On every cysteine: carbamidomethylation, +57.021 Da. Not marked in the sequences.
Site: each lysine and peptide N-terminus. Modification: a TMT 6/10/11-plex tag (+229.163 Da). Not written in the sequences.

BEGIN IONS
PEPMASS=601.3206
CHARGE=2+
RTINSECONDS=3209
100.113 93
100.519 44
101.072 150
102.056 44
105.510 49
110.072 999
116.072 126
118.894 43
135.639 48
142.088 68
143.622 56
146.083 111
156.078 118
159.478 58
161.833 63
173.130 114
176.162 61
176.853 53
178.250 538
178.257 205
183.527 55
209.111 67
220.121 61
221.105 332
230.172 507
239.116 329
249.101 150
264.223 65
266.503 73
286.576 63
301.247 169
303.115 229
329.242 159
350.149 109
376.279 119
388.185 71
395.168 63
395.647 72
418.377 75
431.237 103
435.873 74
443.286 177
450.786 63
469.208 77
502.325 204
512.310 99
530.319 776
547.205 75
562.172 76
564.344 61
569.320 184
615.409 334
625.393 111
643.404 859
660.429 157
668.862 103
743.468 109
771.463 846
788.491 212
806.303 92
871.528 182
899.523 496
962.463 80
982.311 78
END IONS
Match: VNSIQQH(+15.99)M (moderate, 80%) or VNSIQQHM(+15.99) (very weak, 20%)
The fragments leave the site open.
Protein: Peptidoglycan-binding LysM (Dhaf_2273, B8FSU3) | Location: 40-47 | Taxon: Desulfitobacterium hafniense | Precursor neutral mass: 1200.627 Da
Assigned peaks (top candidate):
- 101.072: Imm-Q
- 110.072: Imm-H
- 230.172: whole tag
- 301.247: a1
- 303.115: y2
- 329.242: b1
- 443.286: b2
- 502.325: a3
- 512.310: b3-H2O
- 530.319: b3
- 615.409: a4
- 625.393: b4-H2O
- 643.404: b4
- 743.468: a5
- 771.463: b5
- 871.528: a6
- 899.523: b6

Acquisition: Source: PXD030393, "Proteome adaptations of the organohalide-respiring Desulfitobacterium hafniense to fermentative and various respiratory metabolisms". Sample origin: Desulfitobacterium hafniense DCB-2. The sample: strain: DCB-2; material: cells; extract: OFF-Gel peptide fraction; fraction: 11. The protease here was trypsin. Spectra were acquired by HCD fragmentation; the instrument was Orbitrap Fusion Lumos.